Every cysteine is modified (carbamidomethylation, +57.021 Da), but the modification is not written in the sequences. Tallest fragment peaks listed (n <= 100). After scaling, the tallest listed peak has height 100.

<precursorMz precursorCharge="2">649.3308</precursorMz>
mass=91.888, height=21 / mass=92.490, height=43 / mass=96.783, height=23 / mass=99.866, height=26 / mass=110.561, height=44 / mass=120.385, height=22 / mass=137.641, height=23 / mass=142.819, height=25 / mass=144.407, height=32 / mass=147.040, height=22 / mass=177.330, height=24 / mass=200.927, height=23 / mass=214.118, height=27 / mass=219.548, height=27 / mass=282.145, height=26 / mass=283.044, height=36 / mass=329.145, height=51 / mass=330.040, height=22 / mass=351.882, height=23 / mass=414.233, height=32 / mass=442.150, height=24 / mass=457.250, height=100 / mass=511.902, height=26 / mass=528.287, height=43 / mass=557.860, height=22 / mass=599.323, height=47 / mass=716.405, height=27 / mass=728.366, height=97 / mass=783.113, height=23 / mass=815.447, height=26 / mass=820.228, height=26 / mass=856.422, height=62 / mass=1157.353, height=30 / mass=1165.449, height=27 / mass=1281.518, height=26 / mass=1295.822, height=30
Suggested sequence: GGVDLQEAAPQGR
Estimated probability: 0.99
Elemental formula: C53H88N18O20 | Theoretical neutral mass: 1296.6422 Da | Mass error: +3.7 ppm | Share of listed intensity explained: 35% | Source protein: small monomeric GTPase (RAB5C, A0A671XSQ8) | Species: Sparus aurata | Neutral mass: 1296.647 Da | Order not shown by the fragments: G1-V3, P10-R13
Explained peaks: y4 (457.25) | y5 (528.29) | y6 (599.32) | y7 (728.37) | y8 (856.42) | b3 (214.12) | b4 (329.15)

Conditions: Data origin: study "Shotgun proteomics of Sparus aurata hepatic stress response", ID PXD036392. Source organism: Sparus aurata. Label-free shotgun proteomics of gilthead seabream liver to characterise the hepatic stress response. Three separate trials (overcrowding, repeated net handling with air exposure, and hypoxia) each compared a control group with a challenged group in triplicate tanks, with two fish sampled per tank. Sample details: material: liver; trial: overcrowding; time: 54 days. Proteolysis: trypsin. Instrument: Q Exactive.